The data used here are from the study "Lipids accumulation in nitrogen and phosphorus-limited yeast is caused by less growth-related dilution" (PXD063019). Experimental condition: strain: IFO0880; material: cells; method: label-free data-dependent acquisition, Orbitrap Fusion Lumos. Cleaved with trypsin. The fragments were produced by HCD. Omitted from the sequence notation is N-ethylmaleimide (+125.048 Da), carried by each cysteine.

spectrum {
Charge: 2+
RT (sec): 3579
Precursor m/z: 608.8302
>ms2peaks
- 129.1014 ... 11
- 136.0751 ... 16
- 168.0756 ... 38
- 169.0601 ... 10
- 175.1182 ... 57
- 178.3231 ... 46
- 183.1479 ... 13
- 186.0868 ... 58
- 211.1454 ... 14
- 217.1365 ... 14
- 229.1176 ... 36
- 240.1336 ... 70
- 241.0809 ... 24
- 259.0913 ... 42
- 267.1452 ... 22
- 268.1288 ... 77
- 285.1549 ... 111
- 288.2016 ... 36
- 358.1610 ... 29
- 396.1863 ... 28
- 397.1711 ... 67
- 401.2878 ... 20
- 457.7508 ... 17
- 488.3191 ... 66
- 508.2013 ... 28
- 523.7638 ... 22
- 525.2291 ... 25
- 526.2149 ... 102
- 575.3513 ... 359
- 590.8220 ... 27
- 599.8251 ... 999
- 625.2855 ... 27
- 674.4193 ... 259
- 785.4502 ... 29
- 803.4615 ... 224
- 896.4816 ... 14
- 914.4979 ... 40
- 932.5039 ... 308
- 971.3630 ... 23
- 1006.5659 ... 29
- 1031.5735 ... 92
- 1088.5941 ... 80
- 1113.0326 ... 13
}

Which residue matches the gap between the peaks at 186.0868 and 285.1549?
The match is valine (V): gap 99.0681, residue mass 99.0684.

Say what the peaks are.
{"y1": 175.1182, "y2": 288.2016, "y3": 401.2878, "y4": 488.3191, "y5": 575.3513, "y6": 674.4193, "y7": 803.4615, "y8": 932.5039, "y9": 1031.5735, "y10": 1088.5941, "b2": 186.0868, "b3": 285.1549, "y7-H2O": 785.4502, "y8-H2O": 914.4979, "y8-H2O++": 457.7508, "b2-H2O": 168.0756, "b2-NH3": 169.0601, "b3-H2O": 267.1452, "b3-NH3": 268.1288, "b4-H2O": 396.1863, "b4-NH3": 397.1711, "b5-H2O": 525.2291, "b5-NH3": 526.2149, "b6-NH3": 625.2855, "precursor-H2O++": 599.8251, "int(VE)": 229.1176, "int(EE-H2O)": 241.0809, "int(EE)": 259.0913, "int(VEE)": 358.1610}

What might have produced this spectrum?
  QGVEEVSSLLR	secure